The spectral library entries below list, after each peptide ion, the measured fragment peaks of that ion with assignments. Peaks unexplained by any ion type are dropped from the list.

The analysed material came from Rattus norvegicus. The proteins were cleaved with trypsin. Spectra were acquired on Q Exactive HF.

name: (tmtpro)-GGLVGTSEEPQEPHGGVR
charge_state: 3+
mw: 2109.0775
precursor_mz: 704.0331
mz | Intensity | Ion
110.071 | 0.03 | imm. H
171.076 | 0.03 | TS-H2O internal
175.119 | 0.06 | y1
189.087 | 0.03 | TS internal
198.124 | 0.02 | PQ-CO internal
199.071 | 0.03 | SE-H2O internal
217.082 | 0.04 | SE internal
226.119 | 0.10 | PQ internal
235.119 | 0.03 | PH internal
259.093 | 0.02 | EE internal
305.214 | 0.02 | intact tag
337.151 | 0.03 | EPQ-H2O internal
346.125 | 0.02 | SEE internal
355.161 | 0.09 | EPQ internal
388.230 | 0.09 | y4
419.258 | 0.06 | b2
504.347 | 0.06 | a3
525.290 | 0.07 | y5
532.342 | 0.39 | b3
603.415 | 0.03 | a4
605.316 | 0.03 | y6-NH3
622.342 | 0.57 | y6
631.410 | 0.41 | b4
688.432 | 0.28 | b5
733.375 | 0.05 | y7-H2O
751.385 | 0.18 | y7
761.485 | 0.03 | a6
771.469 | 0.09 | b6-H2O
789.479 | 0.17 | b6
858.500 | 0.13 | b7-H2O
862.418 | 0.06 | y8-NH3
876.511 | 0.06 | b7
879.443 | 0.11 | y8
959.471 | 0.05 | y9-NH3
976.495 | 1.00 | y9
987.543 | 0.05 | b8-H2O
1005.554 | 0.12 | b8
1087.528 | 0.08 | y10-H2O
1105.539 | 0.08 | y10
1116.587 | 0.03 | b9-H2O
1134.597 | 0.19 | b9
1234.582 | 0.06 | y11
1321.614 | 0.07 | y12
1479.681 | 0.04 | y14
How sure: secure, 99%

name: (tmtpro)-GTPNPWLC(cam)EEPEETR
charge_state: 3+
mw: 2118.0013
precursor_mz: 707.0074
mz | Intensity | Ion
158.092 | 0.02 | y1-NH3
159.092 | 0.04 | imm. W
175.119 | 0.06 | y1
199.108 | 0.01 | TP internal
212.103 | 0.08 | PN internal
227.103 | 0.03 | EP internal
256.145 | 0.19 | PW-CO internal
262.086 | 0.02 | C(cam)E-CO internal
276.167 | 0.11 | y2
284.139 | 0.12 | PW internal
290.081 | 0.04 | C(cam)E internal
305.215 | 0.04 | intact tag
356.145 | 0.04 | EEP internal
362.236 | 0.05 | b1
397.223 | 0.02 | PWL internal
405.209 | 0.04 | y3
419.123 | 0.03 | C(cam)EE internal
435.289 | 0.03 | a2
445.273 | 0.03 | b2-H2O
463.284 | 0.30 | b2
534.252 | 0.01 | y4
560.336 | 0.02 | b3
614.278 | 0.06 | y5-NH3
631.305 | 0.36 | y5
646.384 | 0.08 | a4
656.370 | 0.04 | b4-H2O
657.352 | 0.02 | b4-NH3
674.379 | 1.00 | b4
742.335 | 0.04 | y6-H2O
754.405 | 0.04 | b5-NH3
760.347 | 0.13 | y6
771.432 | 0.06 | b5
871.379 | 0.03 | y7-H2O
889.390 | 0.14 | y7
929.518 | 0.04 | a6
940.484 | 0.03 | b6-NH3
957.510 | 0.05 | b6
1031.409 | 0.02 | y8-H2O
1032.395 | 0.03 | y8-NH3
1049.421 | 0.44 | y8
1162.505 | 0.38 | y9
1348.584 | 0.07 | y10
1445.638 | 0.04 | y11
How sure: secure, 99%

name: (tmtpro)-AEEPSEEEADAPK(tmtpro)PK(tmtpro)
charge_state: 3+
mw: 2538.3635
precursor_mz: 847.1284
mz | Intensity | Ion
305.214 | 0.10 | intact tag
376.251 | 0.11 | b1
443.177 | 0.03 | EEPS internal
451.320 | 0.05 | y1
505.294 | 0.13 | b2
530.362 | 0.08 | y2-H2O
548.372 | 0.60 | y2
601.399 | 0.06 | APK(tmtpro) internal
606.341 | 0.06 | a3
634.336 | 0.44 | b3
818.421 | 0.08 | b5
929.453 | 0.05 | b6-H2O
947.464 | 0.14 | b6
980.674 | 0.04 | y3
1076.507 | 0.14 | b7
1077.727 | 0.61 | y4
1148.764 | 0.56 | y5
1205.544 | 0.12 | b8
1263.791 | 0.10 | y6
1276.587 | 0.06 | b9
1334.829 | 0.08 | y7
1373.599 | 0.03 | b10-H2O
1391.613 | 0.39 | b10
1462.650 | 0.17 | b11
1463.874 | 0.05 | y8
1592.912 | 0.04 | y9
1906.041 | 0.18 | y12
1964.010 | 0.05 | a13
1992.005 | 0.21 | b13
2539.374 | 1.00 | p
How sure: secure, 99%

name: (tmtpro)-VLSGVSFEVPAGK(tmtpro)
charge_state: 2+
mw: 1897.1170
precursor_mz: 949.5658
mz | Intensity | Ion
120.081 | 0.03 | imm. F
226.118 | 0.02 | PAG internal
305.214 | 0.10 | intact tag
364.150 | 0.02 | SFE internal
376.288 | 0.10 | a1
404.282 | 0.30 | b1
451.319 | 0.09 | y1
508.341 | 0.15 | y2
517.366 | 0.17 | b2
579.379 | 0.03 | y3
604.399 | 0.10 | b3
643.409 | 0.01 | b4-H2O
658.421 | 0.02 | y4-H2O
676.431 | 1.00 | y4
732.494 | 0.07 | a5
760.488 | 0.23 | b5
775.499 | 0.16 | y5
829.510 | 0.04 | b6-H2O
847.520 | 0.13 | b6
886.533 | 0.02 | y6-H2O
904.542 | 0.07 | y6
966.594 | 0.03 | a7
976.579 | 0.03 | b7-H2O
977.581 | 0.03 | b7-H2O iso1
994.590 | 0.03 | b7
995.592 | 0.04 | b7 iso1
1051.611 | 0.06 | y7
1095.638 | 0.05 | a8
1105.620 | 0.02 | b8-H2O
1123.631 | 0.45 | b8
1138.642 | 0.13 | y8
1194.704 | 0.04 | a9
1204.689 | 0.01 | b9-H2O
1222.700 | 0.37 | b9
1237.710 | 0.02 | y9
1294.732 | 0.04 | y10
1381.766 | 0.06 | y11
1390.791 | 0.03 | b11
1494.847 | 0.06 | y12
1898.123 | 0.72 | p
How sure: secure, 99%